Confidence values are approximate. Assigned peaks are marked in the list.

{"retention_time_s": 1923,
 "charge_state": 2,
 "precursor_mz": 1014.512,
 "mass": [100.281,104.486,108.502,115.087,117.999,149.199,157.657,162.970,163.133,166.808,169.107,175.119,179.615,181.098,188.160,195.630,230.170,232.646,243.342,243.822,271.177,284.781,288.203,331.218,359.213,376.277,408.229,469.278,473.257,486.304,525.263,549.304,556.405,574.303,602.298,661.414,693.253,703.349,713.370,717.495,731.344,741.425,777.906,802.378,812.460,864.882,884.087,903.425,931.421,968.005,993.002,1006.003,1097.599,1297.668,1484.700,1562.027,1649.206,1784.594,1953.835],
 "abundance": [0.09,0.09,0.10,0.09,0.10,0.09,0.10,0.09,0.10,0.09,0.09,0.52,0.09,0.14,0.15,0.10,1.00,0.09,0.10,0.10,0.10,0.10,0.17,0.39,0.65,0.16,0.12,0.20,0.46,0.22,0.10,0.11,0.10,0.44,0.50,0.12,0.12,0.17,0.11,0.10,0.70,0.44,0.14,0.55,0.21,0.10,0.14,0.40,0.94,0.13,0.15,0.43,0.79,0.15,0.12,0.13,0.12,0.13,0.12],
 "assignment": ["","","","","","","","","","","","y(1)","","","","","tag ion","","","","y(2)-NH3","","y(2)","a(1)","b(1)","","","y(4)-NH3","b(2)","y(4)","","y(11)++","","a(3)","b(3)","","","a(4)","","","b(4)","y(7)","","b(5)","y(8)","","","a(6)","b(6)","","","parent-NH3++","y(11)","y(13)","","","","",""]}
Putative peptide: [TMT6plex]-ENEEAEPSTAPGTPTLR [confident]
Mods: a TMT 6/10/11-plex tag on the N-terminus; Explained intensity: 70%; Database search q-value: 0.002; Protein's organism: Mus musculus; Measured neutral mass: 2027.009 Da

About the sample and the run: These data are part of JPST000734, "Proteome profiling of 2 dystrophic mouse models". The sample was taken from Mus musculus. Recorded for this sample: strain: C57BL/6 background; material: tibialis anterior muscle; health: mixed: healthy and Duchenne muscular dystrophy models; multiplexed genotypes: wild type, mdx, mdx52 (3 mice each); fraction: IEF fraction 23. Peptides were produced with trypsin as the protease. Fragmentation was carried out by HCD, with Q Exactive as the instrument.